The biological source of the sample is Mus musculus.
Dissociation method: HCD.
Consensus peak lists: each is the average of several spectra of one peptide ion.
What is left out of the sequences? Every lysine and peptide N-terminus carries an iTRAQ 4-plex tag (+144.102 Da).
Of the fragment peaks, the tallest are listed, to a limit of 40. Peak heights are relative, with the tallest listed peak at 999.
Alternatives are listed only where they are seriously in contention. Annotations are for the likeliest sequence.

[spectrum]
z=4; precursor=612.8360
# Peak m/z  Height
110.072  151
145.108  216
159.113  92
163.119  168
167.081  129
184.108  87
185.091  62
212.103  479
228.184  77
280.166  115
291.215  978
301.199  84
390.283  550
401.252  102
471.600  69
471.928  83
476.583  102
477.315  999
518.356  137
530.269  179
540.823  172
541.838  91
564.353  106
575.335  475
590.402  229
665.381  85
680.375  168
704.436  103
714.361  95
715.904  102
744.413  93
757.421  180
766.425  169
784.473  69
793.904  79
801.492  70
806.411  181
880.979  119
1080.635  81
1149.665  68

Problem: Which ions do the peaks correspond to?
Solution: intact tag 145.108 | internal PN-CO 184.108 | internal PN 212.103 | y1 291.215 | y2 390.283 | y6++ 401.252 | y3 477.315 | b2 518.356 | b7++ 540.823 | b8-H3PO4++ 575.335 | y4 590.402 | y5 704.436 | b10-H2O++ 714.361 | y6-NH3 784.473 | y6 801.492 | b14-H3PO4++ 880.979 | b7 1080.635 | b8-H3PO4 1149.665

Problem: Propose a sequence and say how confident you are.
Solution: TKPPRPDS(ph)PTTTPNISVK (almost certain, 98%)

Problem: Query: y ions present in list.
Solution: y1, y2, y3, y4, y5 and y6.